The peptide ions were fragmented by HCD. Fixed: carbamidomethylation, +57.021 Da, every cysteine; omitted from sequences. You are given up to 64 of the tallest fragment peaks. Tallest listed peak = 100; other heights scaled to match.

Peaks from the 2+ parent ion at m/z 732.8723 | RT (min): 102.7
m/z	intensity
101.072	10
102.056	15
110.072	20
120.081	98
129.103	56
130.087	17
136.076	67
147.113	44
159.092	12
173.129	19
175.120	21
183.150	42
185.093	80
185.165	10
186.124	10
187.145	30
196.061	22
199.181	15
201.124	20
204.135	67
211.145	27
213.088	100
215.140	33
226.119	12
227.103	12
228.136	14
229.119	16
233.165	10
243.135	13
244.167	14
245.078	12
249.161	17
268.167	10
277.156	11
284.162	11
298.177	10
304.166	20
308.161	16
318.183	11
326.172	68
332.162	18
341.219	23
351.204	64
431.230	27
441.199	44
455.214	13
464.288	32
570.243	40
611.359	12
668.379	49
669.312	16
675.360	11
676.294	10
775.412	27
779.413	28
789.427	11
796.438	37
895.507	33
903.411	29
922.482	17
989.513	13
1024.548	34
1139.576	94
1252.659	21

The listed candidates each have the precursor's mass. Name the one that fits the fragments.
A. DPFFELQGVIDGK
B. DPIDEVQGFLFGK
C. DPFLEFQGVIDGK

B, peptide DPIDEVQGFLFGK.

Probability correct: 99%
Labelled peaks:
101.072 immonium Q
102.056 immonium E
120.081 immonium F
129.103 y1-H2O
130.087 y1-NH3
147.113 y1
183.150 int. PI-CO
185.093 a2
186.124 y2-H2O
201.124 int. ID-CO
204.135 y2
211.145 int. PI
213.088 b2
228.136 int. VQ
229.119 int. ID
245.078 int. DE
298.177 a3
308.161 b3-H2O
318.183 int. GFL
326.172 b3
351.204 y3
441.199 b4
455.214 int. PIDE
464.288 y4
570.243 b5
611.359 y5
668.379 y6
669.312 b6
675.360 y12^2+
779.413 y7-NH3
796.438 y7
895.507 y8
1024.548 y9
1139.576 y10
1252.659 y11